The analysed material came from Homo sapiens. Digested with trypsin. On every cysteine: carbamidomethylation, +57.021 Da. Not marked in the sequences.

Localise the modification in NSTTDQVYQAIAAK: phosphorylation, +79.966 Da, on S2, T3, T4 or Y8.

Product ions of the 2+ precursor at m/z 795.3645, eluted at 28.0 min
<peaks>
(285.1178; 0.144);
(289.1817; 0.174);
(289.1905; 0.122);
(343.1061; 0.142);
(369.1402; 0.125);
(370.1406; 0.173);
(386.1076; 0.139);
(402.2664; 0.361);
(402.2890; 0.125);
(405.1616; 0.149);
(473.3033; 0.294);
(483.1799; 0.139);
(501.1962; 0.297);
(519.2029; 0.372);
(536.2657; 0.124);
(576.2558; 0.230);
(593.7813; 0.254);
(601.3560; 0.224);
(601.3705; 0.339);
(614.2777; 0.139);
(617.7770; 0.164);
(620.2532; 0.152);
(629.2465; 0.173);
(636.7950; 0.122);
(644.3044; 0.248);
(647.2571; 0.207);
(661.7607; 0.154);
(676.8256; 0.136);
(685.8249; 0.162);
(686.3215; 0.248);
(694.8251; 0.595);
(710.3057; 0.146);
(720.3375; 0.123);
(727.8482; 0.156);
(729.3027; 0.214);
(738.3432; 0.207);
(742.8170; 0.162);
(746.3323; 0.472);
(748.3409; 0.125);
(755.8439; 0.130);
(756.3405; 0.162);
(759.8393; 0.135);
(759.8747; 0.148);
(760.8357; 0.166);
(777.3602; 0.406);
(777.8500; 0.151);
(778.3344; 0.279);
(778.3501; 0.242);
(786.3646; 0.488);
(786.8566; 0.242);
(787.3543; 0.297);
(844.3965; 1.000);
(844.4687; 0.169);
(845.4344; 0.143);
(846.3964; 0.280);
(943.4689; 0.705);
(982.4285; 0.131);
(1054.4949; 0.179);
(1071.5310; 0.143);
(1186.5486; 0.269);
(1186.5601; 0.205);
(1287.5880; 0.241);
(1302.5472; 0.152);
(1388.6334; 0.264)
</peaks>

It is Y8, and not T4, that fits b7 at 746.3323, y7 at 844.3965 and y8 at 943.4689. A fit to b7 at 746.3323, y7 at 844.3965 and y8 at 943.4689 is obtained with Y8 and not with T3. y12²⁺ at 694.8251, y7 at 844.3965 and y8 at 943.4689 will fit Y8 but will not fit S2. The modified site is Y8, giving NSTTDQVY(ph)QAIAAK.

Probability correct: 0.99
Identified fragments: 285.12 -> b3-H2O, 289.19 -> y3, 343.11 -> int VY(ph), 402.27 -> y4, 405.16 -> int STTD, 473.30 -> y5, 501.20 -> b5-H2O, 519.20 -> b5, 536.27 -> y9²⁺, 593.78 -> y10²⁺, 601.37 -> y6, 629.25 -> b6-H2O, 644.30 -> y11²⁺, 647.26 -> b6, 685.82 -> y12-H2O²⁺, 686.32 -> y12-NH3²⁺, 694.83 -> y12²⁺, 729.30 -> b7-NH3, 738.34 -> y13²⁺, 746.33 -> b7, 786.36 -> p-H2O²⁺, 786.86 -> p-NH3²⁺, 787.35 -> p-NH3²⁺ 13C, 844.40 -> y7, 943.47 -> y8, 1054.49 -> y9-NH3, 1071.53 -> y9, 1186.55 -> y10, 1287.59 -> y11, 1388.63 -> y12